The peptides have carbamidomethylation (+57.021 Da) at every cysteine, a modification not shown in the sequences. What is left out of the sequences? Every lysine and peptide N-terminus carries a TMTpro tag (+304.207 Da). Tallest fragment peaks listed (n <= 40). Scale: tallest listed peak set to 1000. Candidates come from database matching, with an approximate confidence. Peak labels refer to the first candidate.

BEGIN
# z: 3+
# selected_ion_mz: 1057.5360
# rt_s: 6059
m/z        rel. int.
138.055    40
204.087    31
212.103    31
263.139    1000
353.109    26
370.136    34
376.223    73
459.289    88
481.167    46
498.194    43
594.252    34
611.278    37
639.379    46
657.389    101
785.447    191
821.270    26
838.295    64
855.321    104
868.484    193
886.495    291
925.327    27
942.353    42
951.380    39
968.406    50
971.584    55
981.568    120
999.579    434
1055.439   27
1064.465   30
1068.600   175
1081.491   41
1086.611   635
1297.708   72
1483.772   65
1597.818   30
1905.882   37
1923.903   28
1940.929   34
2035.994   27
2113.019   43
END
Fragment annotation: 212.103 [internal PN], 263.139 [y2], 376.223 [y3], 459.289 [b2], 639.379 [b4-H2O], 657.389 [b4], 785.447 [b5], 868.484 [b6-H2O], 886.495 [b6], 971.584 [a7], 981.568 [b7-H2O], 999.579 [b7], 1068.600 [b8-H2O], 1086.611 [b8], 1297.708 [b10], 1483.772 [b12], 1597.818 [b13], 1923.903 [b16-NH3], 1940.929 [b16], 2035.994 [b17-H2O]
Likeliest peptide: PGPTQTLSPNGENNNDIIQDNGTIIPF
Confidence in the match: high
PTMs: only the fixed ones | Molecular formula: C131[13C]7H217N35[15N]2O48 | Calculated mass: 3169.5852 Da | Intensity explained: 82% | Cleavages seen: 12 of 26 | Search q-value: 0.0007 | From protein: Microtubule-associated protein RP/EB family member 2 (Mapre2, Q3B8Q0) | Protein positions: 2-28 | Peptide ends: one end was not made by the enzyme | Order not fixed by the main ion series: P1-G2, P3-T4, P9-N10, G11-E12, N14-D16, I17-I24, P26-F27

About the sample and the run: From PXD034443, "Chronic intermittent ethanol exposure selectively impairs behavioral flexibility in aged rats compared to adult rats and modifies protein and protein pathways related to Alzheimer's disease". Derived from Rattus norvegicus. Conditions of this sample: material: hippocampus; time: young adult (8 weeks old at start); tmt mix: ethanol gavage and water gavage rats; fraction: 18. Digestion enzyme: trypsin. Data acquired on Q Exactive HF.